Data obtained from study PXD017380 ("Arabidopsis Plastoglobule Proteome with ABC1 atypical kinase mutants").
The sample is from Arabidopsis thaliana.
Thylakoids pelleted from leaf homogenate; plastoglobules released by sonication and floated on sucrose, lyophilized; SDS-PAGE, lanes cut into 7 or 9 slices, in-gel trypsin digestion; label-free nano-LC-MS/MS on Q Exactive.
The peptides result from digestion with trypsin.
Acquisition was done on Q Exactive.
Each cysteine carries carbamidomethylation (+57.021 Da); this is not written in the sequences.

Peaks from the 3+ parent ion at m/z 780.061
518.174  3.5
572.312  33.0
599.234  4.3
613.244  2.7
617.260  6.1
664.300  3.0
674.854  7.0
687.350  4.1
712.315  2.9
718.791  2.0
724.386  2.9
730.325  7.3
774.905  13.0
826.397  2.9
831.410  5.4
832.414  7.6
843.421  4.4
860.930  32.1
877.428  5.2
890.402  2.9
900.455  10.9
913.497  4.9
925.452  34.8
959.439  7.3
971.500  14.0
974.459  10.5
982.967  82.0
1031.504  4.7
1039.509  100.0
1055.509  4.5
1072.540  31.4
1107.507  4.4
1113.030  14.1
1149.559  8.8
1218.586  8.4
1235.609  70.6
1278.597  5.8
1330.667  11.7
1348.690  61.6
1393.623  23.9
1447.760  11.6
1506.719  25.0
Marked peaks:
* 572.312 = y5
* 674.854 = y12++
* 724.386 = y13++
* 774.905 = y14++
* 826.397 = y7-NH3
* 832.414 = y15++
* 843.421 = y7
* 860.930 = y16++
* 900.455 = y8
* 925.452 = y17++
* 971.500 = y9
* 974.459 = y18-NH3++
* 982.967 = y18++
* 1039.509 = y19++
* 1055.509 = y10-NH3
* 1072.540 = y10
* 1113.030 = y20++
* 1218.586 = y11-NH3
* 1235.609 = y11
* 1330.667 = y12-H2O
* 1348.690 = y12
* 1447.760 = y13
Candidate peptides: {"LFLDEGDTVIYTAGRDPEAQK": "99%"}
Mods: none
Formula: C103H160N26O36
Theoretical neutral mass: 2337.1489 Da
Explained intensity: 81%
Bond coverage: 15 of 20
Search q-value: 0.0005
Observed mass: 2337.161 Da
Order not fixed by the main ion series: R15-D16, P17-K21